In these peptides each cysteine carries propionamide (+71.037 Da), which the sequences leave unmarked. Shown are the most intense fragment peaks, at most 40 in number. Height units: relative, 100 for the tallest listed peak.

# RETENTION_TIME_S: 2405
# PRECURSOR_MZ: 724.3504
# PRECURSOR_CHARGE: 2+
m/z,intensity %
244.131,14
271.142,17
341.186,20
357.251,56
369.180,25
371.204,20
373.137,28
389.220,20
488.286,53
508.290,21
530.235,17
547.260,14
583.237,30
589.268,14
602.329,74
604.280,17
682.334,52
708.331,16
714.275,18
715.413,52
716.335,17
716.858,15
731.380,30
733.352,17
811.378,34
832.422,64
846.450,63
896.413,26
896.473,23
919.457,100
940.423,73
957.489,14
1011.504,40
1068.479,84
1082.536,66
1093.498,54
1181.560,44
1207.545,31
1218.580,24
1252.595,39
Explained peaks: 602.329 y5; 846.450 y7; 488.286 y4; 715.413 y6; 583.237 b5-H2O; 373.137 int. DEQ; 1218.580 y10; 389.220 y3; 371.204 y3-H2O; 714.275 b6-H2O; 244.131 y2-NH3; 957.489 y8-NH3
Leading candidate: EVDEQMLNVQNK isolated at M+1 (0.90)
Mods: none; Formula: C59H99N17O23S; Share of listed intensity explained: 28%; Backbone bonds with an ion: 6 of 11; Residues the ladder does not order: E1-V2, D3-Q5, Q10-K12
Likely also present: AGLNCSTENMPIK, 2+, precursor 724.85. Ions: 357.251 y3; 731.380 y6; 832.422 y7; 919.457 y8; 1207.545 y10

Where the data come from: The analysed material came from Homo sapiens. Recorded for this sample: material: cerebral cortex; clinical group: Alzheimer disease; extract: sarkosyl-insoluble fraction. Enzymatic digestion was performed using trypsin. MS used: timsTOF Pro.